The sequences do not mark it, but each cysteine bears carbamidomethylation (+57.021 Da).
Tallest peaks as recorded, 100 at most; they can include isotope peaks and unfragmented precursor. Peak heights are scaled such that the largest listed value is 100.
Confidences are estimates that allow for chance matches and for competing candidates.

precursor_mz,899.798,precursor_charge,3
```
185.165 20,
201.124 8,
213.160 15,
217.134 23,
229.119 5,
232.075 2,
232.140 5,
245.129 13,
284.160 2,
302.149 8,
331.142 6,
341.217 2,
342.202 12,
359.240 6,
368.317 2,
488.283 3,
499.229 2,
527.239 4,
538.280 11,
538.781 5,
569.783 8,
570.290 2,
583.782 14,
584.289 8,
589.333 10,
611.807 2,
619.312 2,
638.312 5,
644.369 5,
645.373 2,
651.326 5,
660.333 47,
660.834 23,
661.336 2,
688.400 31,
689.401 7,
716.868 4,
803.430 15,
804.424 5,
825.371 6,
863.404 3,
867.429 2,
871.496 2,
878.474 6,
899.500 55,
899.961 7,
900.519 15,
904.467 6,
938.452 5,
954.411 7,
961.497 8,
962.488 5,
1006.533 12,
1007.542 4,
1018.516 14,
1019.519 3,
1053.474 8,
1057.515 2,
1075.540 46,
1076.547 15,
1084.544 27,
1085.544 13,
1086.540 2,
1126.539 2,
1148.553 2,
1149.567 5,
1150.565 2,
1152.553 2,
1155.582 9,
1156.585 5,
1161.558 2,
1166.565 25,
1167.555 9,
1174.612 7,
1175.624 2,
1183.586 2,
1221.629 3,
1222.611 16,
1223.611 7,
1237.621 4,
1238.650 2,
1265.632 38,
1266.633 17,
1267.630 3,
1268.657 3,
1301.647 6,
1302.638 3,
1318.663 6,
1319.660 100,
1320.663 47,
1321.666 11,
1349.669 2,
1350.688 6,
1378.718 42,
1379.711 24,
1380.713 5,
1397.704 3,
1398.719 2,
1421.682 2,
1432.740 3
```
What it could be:
#1 LVEVATQHGACVIPFGGGTN[Deamidated]VTEALR (near certain)
Intensity explained: 71%; Protein match: Oxidase, FAD binding (MXAN_1676, Q1DBP5); Location: 180-205; Neutral mass: 2696.372 Da; Residues the ladder does not order: L1-V2, V4-H8, G9-A10, A24-R26
Interpreted peaks:
359.240	y3
488.283	y4
589.333	y5
688.400	y6
803.430	y7
904.467	y8
961.497	y9
1018.516	y10
1075.540	y11
1222.611	y12
611.807	y12^2
1319.660	y13
660.333	y13^2
1432.740	y14
716.868	y14^2
213.160	b2
342.202	b3
878.474	b8
1006.533	b10
1166.565	b11
583.782	b11^2
1265.632	b12
1378.718	b13
1301.647	y13-18
651.326	y13-18^2
1148.553	b11-18
1161.558	b23-17^2
185.165	a2
201.124	internal-VT
217.134	internal-PF-28
229.119	internal-VE
232.075	internal-AC
245.129	internal-PF
302.149	internal-PFG
331.142	internal-ACV
584.289	b11^2 iso1
660.834	y13^2 iso1
661.336	y13^2 iso2
689.401	y6 iso1
1007.542	b10 iso1
1019.519	y10 iso1
1076.547	y11 iso1
1223.611	y12 iso1
1266.633	b12 iso1
1267.630	b12 iso2
1320.663	y13 iso1
1321.666	y13 iso2
1379.711	b13 iso1
1380.713	b13 iso2

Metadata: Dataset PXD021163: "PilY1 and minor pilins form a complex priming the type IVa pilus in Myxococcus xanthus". The origin of the sample is Myxococcus xanthus DK 1622. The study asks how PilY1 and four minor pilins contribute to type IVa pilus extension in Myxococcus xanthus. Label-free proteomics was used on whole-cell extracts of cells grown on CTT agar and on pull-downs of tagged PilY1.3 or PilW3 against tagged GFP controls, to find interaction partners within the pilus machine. Sample details: strain: DK1622 derivative. Protease: trypsin. Source instrument: Q Exactive.